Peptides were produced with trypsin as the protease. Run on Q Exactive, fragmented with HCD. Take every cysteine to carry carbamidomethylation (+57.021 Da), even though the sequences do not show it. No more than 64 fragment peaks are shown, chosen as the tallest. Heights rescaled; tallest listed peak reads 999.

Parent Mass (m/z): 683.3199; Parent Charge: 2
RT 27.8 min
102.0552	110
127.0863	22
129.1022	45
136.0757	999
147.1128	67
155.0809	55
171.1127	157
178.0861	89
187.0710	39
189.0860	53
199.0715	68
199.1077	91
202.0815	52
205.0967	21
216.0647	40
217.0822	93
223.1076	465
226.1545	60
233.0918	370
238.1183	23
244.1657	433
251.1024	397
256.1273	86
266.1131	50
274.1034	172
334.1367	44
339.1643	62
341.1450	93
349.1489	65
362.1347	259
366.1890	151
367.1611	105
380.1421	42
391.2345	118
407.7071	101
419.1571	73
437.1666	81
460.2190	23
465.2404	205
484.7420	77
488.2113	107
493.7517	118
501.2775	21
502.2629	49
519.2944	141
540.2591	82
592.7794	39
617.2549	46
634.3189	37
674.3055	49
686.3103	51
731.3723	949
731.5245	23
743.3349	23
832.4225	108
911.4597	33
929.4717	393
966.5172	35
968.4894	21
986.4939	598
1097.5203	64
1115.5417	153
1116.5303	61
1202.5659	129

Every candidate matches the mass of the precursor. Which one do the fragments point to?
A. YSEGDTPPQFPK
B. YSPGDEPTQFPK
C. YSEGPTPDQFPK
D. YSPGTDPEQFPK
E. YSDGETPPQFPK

Final answer: C, YSEGPTPDQFPK. In terms of matched b and y ions, the counts are 13 for A, 7 for B, 17 for C, 7 for D and 7 for E.

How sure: 99%
Assignments: 102.06 (E immonium); 127.09 (internal GP-CO); 129.10 (y1-H2O); 136.08 (Y immonium); 147.11 (y1); 155.08 (internal GP); 171.11 (internal PT-CO); 187.07 (internal EG); 189.09 (internal SE-CO); 199.07 (internal SE-H2O); 199.11 (internal PT); 217.08 (internal SE); 223.11 (a2); 226.15 (y2-H2O); 233.09 (b2-H2O); 238.12 (internal GPT-H2O); 244.17 (y2); 251.10 (b2); 256.13 (internal GPT); 274.10 (internal SEG); 341.15 (internal PDQ); 362.13 (b3-H2O); 366.19 (y6++); 380.14 (b3); 391.23 (y3); 407.71 (y7-H2O++); 419.16 (b4-H2O); 437.17 (b4); 465.24 (y8++); 484.74 (y9-H2O++); 488.21 (internal PDQF); 493.75 (y9++); 502.26 (y4-NH3); 519.29 (y4); 592.78 (y11-H2O++); 617.25 (b6-H2O); 634.32 (y5); 686.31 (internal PTPDQF); 731.37 (y6); 832.42 (y7); 911.46 (y8-H2O); 929.47 (y8); 968.49 (y9-H2O); 986.49 (y9); 1097.52 (y10-H2O); 1115.54 (y10); 1202.57 (y11)